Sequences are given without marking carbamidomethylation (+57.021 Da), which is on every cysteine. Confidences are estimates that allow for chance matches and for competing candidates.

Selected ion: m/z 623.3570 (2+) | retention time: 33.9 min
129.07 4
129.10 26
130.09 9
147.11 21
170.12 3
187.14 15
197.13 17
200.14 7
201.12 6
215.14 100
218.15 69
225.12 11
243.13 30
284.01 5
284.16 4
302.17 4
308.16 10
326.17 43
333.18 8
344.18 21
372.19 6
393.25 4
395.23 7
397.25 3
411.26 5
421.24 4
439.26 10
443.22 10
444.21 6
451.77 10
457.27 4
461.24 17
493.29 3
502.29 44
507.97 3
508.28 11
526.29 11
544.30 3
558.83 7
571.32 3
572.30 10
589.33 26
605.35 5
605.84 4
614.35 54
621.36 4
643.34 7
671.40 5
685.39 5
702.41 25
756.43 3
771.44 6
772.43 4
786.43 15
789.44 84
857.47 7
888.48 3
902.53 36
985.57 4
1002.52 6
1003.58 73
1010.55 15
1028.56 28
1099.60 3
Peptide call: EITLSLKQDAK
ID confidence: firm, 99%
Modifications: none
Elemental formula: C54H96N14O19
Explained intensity: 86%
Bond coverage: 10 of 10
From protein: Acetylcholine receptor subunit delta (CHRND, Q07001)
Protein's organism: Homo sapiens
Fragment ions:
- y1, 147.11
- y2, 218.15
- y3, 333.18
- y4, 461.24
- y5, 589.33
- y6, 702.41
- y7, 789.44
- y7^2, 395.23
- y8, 902.53
- y8^2, 451.77
- y9, 1003.58
- y9^2, 502.29
- y10^2, 558.83
- b2, 243.13
- b3, 344.18
- b4, 457.27
- b5, 544.30
- b9, 1028.56
- b10, 1099.60
- y1-H2O, 129.10
- y1-NH3, 130.09
- y2-H2O, 200.14
- y2-NH3, 201.12
- y4-H2O, 443.22
- y4-NH3, 444.21
- y5-H2O, 571.32
- y5-NH3, 572.30
- y6-NH3, 685.39
- y7-H2O, 771.44
- y7-NH3, 772.43
- y9-H2O, 985.57
- y9-H2O^2, 493.29
- b2-H2O, 225.12
- b3-H2O, 326.17
- b4-H2O, 439.26
- b5-H2O, 526.29
- b9-H2O, 1010.55
- a2, 215.14
- p-H2O^2, 614.35
- int. TLS-H2O, 284.16
- int. TLS, 302.17
- int. KQD, 372.19

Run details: Species: Homo sapiens. Peptides were produced with trypsin as the protease. The method of fragmentation was HCD.